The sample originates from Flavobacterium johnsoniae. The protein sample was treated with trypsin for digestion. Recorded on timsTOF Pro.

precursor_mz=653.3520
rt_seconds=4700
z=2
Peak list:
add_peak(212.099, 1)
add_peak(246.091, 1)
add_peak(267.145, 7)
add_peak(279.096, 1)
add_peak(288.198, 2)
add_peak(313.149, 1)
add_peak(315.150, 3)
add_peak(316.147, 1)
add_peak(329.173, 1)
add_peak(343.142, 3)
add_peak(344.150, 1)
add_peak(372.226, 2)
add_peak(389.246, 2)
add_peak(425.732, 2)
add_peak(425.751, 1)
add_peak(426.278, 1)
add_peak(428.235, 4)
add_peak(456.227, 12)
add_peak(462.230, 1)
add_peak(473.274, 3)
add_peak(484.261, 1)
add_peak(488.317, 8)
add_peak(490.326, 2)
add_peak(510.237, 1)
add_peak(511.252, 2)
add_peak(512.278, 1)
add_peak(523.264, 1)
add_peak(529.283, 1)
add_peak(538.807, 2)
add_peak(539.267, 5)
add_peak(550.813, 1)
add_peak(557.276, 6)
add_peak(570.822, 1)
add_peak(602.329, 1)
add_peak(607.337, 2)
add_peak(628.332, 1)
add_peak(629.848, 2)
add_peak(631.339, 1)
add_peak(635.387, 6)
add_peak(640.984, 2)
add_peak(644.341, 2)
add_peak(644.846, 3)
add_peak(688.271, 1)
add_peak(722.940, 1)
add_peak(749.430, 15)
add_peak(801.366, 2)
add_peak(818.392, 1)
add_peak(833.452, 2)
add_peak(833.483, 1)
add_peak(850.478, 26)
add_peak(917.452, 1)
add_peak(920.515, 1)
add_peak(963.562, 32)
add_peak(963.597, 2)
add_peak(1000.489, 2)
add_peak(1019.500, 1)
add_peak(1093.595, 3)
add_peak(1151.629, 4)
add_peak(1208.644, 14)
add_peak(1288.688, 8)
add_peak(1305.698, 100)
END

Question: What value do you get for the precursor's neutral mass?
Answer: From (m/z − 1.00728) × 2 we get 1304.689 Da.

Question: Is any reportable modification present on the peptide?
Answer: No reportable modification.

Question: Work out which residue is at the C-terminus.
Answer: R, arginine.

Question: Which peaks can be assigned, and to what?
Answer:
- y2 +IR, 288.198
- y3 +T, 389.246
- y4 +V, 488.317
- y5 +F, 635.387
- y6 +N, 749.430
- y7 +T, 850.478
- y8 +L, 963.562
- y10 +GM, 1151.629
- y11 +G, 1208.644
- b3 +PGG, 212.099
- b4 +M, 343.142
- b5 +L, 456.227
- b6 +T, 557.276
- b8 +NF, 818.392
- b9 +V, 917.452
- y3-NH3, 372.226
- y7-NH3, 833.452
- y8-H2O^2+, 473.274
- y9-H2O^2+, 538.807
- b6-H2O, 539.267
- b8-NH3, 801.366
- b10-H2O, 1000.489
- a4, 315.150
- a5, 428.235
- a6, 529.283
- parent-H2O^2+, 644.341
- parent-NH3^2+, 644.846
- parent, 1305.698
- internal-GGM, 246.091

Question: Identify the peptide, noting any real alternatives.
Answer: PGGMLTNFVTIR, secure